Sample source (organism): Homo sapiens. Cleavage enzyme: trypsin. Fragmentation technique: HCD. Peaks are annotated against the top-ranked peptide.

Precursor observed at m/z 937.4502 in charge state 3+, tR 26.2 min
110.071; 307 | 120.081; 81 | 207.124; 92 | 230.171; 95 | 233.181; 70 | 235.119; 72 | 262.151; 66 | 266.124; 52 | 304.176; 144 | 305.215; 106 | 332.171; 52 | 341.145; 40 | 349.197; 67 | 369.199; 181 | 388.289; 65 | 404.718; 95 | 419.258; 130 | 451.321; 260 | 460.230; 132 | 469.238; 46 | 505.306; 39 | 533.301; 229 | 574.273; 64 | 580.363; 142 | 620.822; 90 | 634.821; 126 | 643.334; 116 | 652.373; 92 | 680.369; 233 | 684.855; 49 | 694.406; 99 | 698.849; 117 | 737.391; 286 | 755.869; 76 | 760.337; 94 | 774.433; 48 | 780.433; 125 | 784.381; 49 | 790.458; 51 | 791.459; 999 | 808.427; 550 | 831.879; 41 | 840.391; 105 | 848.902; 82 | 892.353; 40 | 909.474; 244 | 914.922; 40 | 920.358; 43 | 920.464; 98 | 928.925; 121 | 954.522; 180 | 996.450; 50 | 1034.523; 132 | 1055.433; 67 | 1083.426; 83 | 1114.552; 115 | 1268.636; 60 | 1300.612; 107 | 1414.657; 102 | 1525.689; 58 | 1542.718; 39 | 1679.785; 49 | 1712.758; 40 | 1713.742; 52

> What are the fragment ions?
110.071 (imm H), 120.081 (imm F), 207.124 (int(PH-CO)), 235.119 (int(PH)), 266.124 (int(HQ)), 305.215 (tag ion), 332.171 (int(PPH)), 341.145 (int(PNE)), 419.258 (b1), 451.321 (y1), 460.230 (int(PPHQ)), 505.306 (a2), 533.301 (b2), 574.273 (int(PPHQN)), 580.363 (y2), 634.821 (b9²⁺), 652.373 (a3), 680.369 (b3), 694.406 (y3), 698.849 (b10²⁺), 737.391 (b4), 755.869 (b11²⁺), 774.433 (y4-NH3), 780.433 (a5), 784.381 (b12²⁺), 791.459 (y4), 808.427 (b5), 831.879 (y11-NH3²⁺), 840.391 (y11²⁺), 848.902 (b13²⁺), 928.925 (b14²⁺), 954.522 (y5), 1034.523 (b7), 1114.552 (y6), 1268.636 (b9), 1300.612 (y8), 1414.657 (y9), 1525.689 (y10-NH3), 1542.718 (y10), 1679.785 (y11)

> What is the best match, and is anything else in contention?
(tmtpro)-NNFGAEPPHQNGEC(cam)YPNEK(tmtpro) (firm)

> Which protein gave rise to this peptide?
Heat shock protein 105 kDa (HSPH1, Q92598), residues 832 to 850.